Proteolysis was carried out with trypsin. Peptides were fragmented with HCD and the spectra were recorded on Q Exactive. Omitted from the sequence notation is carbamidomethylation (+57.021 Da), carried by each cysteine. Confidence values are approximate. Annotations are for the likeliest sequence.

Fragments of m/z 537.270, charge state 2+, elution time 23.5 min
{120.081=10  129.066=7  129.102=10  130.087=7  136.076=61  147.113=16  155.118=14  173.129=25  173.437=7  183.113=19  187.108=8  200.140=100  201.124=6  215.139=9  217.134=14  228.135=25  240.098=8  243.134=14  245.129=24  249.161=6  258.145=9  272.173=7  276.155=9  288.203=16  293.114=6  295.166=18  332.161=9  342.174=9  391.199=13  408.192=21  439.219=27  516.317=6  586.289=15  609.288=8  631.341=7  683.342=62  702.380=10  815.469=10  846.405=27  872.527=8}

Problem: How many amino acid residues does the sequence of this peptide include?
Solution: It has 8 residues.

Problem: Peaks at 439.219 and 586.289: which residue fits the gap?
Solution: The separation is 147.070, consistent with phenylalanine (F) at residue mass 147.068.

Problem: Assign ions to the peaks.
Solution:
y1: 147.113
y2: 276.155
y3: 439.219
y4: 586.289
y5: 683.342
y5 2+: 342.174
y6: 846.405
b2: 228.135
b3: 391.199
y1-H2O: 129.102
y1-NH3: 130.087
y2-H2O: 258.145
a2: 200.140
PF-CO internal: 217.134
PF internal: 245.129
YE internal: 293.114
YPF internal: 408.192
imm. F: 120.081
imm. Y: 136.076

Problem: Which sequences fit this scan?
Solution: NLYPFYEK (confident)

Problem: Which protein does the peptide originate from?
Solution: (thale cress) hypothetical protein (AT9943_LOCUS8524, A0A7G2EHA6), residues 170 to 177; the same sequence is also encoded elsewhere (other genes: 3).

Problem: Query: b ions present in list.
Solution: b2 and b3.

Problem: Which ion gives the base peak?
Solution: mz=200.140; ion=a2; description=the first 2 residues (NL), charge 1+, minus CO